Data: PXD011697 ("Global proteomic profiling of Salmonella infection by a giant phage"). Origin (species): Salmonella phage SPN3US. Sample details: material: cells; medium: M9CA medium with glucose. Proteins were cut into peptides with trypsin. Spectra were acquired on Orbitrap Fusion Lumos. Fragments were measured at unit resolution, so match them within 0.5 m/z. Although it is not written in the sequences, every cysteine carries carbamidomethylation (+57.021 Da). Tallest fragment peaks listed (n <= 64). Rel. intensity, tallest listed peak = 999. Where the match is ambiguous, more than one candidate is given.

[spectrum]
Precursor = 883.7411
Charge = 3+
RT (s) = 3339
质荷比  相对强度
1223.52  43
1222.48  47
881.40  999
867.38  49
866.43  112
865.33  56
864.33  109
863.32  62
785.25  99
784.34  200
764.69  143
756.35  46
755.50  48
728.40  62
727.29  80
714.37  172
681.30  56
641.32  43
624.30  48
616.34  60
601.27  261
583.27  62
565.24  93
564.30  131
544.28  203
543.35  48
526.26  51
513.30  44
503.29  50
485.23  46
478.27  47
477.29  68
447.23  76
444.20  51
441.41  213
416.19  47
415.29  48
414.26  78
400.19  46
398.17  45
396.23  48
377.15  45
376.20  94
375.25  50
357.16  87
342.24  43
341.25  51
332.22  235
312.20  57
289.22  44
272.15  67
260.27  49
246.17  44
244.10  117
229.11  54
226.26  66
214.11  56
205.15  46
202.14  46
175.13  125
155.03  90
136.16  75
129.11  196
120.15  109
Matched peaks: 175.13 y1 +R, 289.22 y2 +N, 477.29 y4 +ST, 564.30 y5 +S, 727.29 y6 +Y, 784.34 y7 +G, 881.40 y8 +P, 441.41 y8²⁺, 583.27 y11²⁺ +GNI, 1222.48 y12 +G, 260.27 b2 +MK, 375.25 b3 +D, 503.29 b4 +Q, 616.34 b5 +L, 714.37 b12²⁺, 272.15 y2-NH3, 863.32 y8-H2O, 357.16 b3-H2O, 485.23 b4-H2O, 864.33 y8-NH3 or y16-H2O²⁺, 120.15 immonium F, 136.16 immonium Y, 785.25 y7 isotope, 1223.52 y12 isotope
What it could be:
1. MKDQLSNSQTFM[Oxidation]GGNIPGYSSTNR [0.99]
Modifications: oxidation on M12 | Molecular formula: C109H173N33O40S2 | Calculated mass: 2648.1959 Da | Error: +2.1 ppm | Cleavages seen: 13 of 23 | Precursor neutral mass: 2648.201 Da